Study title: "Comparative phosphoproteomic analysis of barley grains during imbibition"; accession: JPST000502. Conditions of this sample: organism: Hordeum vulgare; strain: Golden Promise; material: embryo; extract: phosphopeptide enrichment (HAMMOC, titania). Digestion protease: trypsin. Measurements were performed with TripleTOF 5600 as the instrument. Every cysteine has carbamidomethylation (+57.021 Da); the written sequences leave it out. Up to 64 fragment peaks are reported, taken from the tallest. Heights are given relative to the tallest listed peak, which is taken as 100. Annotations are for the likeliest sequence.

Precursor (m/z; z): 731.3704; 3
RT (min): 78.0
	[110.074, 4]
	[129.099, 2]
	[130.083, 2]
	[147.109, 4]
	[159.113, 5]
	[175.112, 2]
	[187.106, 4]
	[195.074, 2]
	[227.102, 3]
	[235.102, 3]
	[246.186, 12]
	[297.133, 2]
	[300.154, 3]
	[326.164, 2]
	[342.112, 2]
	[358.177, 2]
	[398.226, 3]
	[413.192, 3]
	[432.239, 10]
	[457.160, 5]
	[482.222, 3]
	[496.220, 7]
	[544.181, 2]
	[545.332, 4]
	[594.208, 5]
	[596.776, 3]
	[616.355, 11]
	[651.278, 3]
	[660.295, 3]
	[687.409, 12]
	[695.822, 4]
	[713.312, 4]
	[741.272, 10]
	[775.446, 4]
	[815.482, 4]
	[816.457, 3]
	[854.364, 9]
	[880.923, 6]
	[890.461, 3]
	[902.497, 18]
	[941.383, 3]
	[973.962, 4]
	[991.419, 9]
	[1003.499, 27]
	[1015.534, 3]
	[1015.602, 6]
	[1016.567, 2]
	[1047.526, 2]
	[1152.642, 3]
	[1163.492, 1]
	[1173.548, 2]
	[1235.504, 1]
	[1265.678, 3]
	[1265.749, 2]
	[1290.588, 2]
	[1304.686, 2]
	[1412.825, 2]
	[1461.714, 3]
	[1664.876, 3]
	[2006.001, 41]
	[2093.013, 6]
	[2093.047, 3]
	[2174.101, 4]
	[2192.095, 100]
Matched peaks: H immonium = 110.074; a2 = 159.113; b2 = 187.106; int. PE = 227.102; y2 = 246.186; int. LGE = 300.154; y4 = 432.239; y5 = 545.332; y6 = 616.355; y7 = 687.409; b16++ = 880.923; y16++ = 890.461; y9 = 902.497; b18++ = 973.962; y18++ = 1003.499; y11 = 1152.642; b11 = 1290.588; y15 = 1664.876; y18 = 2006.001; y19 = 2093.013; parent = 2192.095
Peptide candidates: {"VSPEDDHFLHLSQAALGEVK": 0.99}
Molecular formula: C97H150N26O32
Calculated mass: 2191.0909 Da
Precursor mass error: -0.7 ppm
Observed mass: 2191.089 Da
Order not shown by the fragments: P3-E4, D6-L9, H10-L11, S12-Q13, G17-E18, V19-K20